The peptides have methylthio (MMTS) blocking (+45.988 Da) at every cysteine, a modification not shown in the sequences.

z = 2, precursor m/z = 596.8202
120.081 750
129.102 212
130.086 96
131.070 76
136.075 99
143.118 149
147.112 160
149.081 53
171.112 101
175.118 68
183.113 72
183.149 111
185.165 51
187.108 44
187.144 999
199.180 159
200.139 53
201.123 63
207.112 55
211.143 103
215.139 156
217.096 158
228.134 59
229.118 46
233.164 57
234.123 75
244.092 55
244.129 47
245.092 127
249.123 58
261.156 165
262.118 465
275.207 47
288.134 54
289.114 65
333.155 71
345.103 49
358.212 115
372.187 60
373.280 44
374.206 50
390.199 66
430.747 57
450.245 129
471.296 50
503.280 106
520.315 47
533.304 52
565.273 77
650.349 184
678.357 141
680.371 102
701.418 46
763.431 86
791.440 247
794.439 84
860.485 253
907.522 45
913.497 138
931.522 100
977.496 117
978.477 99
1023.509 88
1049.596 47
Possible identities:
1. FNAPIFLENK (99%)
Error: -2.5 ppm; Backbone bonds with an ion: 8 of 9; Order not shown by the fragments: F1-N2
Assigned peaks: 147.112 (y1); 261.156 (y2); 390.199 (y3); 503.280 (y4); 650.349 (y5); 763.431 (y6); 860.485 (y7); 430.747 (y7(2+)); 931.522 (y8); 262.118 (b2); 333.155 (b3); 129.102 (y1-H2O); 130.086 (y1-NH3); 244.129 (y2-NH3); 372.187 (y3-H2O); 245.092 (b2-NH3); 234.123 (a2); 358.212 (PIF internal); 471.296 (PIFL internal); 120.081 (imm. F)

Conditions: The sample was prepared from Marchantia polymorpha. The proteins were cleaved with trypsin. Mass spectrometer: Orbitrap Exploris 480. Fragmentation method: HCD.